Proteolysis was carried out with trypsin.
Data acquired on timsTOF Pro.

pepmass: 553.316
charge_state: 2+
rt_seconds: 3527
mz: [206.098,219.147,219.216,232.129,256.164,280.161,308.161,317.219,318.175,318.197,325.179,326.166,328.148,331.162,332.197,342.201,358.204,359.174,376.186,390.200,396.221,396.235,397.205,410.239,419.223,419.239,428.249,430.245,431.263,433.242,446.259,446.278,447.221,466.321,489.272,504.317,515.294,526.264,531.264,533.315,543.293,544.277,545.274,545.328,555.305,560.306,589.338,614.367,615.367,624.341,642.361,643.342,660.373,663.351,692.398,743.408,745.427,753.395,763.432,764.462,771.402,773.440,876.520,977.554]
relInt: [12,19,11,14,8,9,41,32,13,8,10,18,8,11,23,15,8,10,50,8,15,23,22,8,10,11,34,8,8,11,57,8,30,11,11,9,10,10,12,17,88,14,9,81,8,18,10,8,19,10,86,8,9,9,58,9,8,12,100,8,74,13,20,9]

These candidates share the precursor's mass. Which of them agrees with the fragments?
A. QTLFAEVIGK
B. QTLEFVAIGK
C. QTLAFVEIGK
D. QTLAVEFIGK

Option C.

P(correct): 99%
Peak labels: [(317.219, "y3"), (326.166, "b3-NH3"), (332.197, "int LAF"), (342.201, "int VEI"), (376.186, "int FVE"), (396.221, "b4-H2O"), (397.205, "b4-NH3"), (428.249, "y4-H2O"), (430.245, "y8-NH3²⁺"), (431.263, "int LAFV"), (433.242, "int TLAF"), (446.259, "y4"), (447.221, "int AFVE"), (489.272, "int FVEI"), (543.293, "b5-H2O"), (544.277, "b5-NH3"), (545.328, "y5"), (642.361, "b6-H2O"), (643.342, "b6-NH3"), (660.373, "b6"), (692.398, "y6"), (745.427, "y7-H2O"), (763.432, "y7"), (771.402, "b7-H2O"), (876.520, "y8"), (977.554, "y9")]